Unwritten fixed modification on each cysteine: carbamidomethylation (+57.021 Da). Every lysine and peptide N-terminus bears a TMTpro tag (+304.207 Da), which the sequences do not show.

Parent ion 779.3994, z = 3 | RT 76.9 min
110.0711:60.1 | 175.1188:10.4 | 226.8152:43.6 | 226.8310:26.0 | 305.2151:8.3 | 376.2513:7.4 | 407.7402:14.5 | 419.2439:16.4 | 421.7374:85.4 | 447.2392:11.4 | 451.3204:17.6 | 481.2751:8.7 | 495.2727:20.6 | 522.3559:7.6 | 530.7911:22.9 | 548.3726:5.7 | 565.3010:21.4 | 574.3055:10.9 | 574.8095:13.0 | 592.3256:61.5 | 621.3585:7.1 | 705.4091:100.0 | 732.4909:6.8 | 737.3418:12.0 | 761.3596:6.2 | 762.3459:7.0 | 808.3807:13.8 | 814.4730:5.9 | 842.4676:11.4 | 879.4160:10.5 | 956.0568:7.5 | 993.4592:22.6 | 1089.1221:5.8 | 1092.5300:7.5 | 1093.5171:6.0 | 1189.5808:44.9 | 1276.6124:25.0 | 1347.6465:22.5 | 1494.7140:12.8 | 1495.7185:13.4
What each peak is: {"110.0711": "immonium H", "175.1188": "y1", "305.2151": "cleaved tag", "376.2513": "b1", "421.7374": "b5++", "495.2727": "b6++", "530.7911": "b7++", "565.3010": "b8-H2O++", "574.3055": "b8++", "574.8095": "b8++ iso1", "592.3256": "b3", "705.4091": "b4", "737.3418": "y7", "808.3807": "y8", "814.4730": "a5", "842.4676": "b5", "879.4160": "y9", "993.4592": "y10", "1092.5300": "y11", "1189.5808": "y12", "1276.6124": "y13", "1347.6465": "y14", "1494.7140": "y15", "1495.7185": "y15 iso1"}
Shortlist: {"ATDLHFASPVNAAAMMAASR": "99%"}
Modified residues: only the fixed ones; Matched intensity: 76%; Order not fixed by the main ion series: T2-D3, A14-S19

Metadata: Proteins were cut into peptides with trypsin. Instrument used: Orbitrap Fusion Lumos.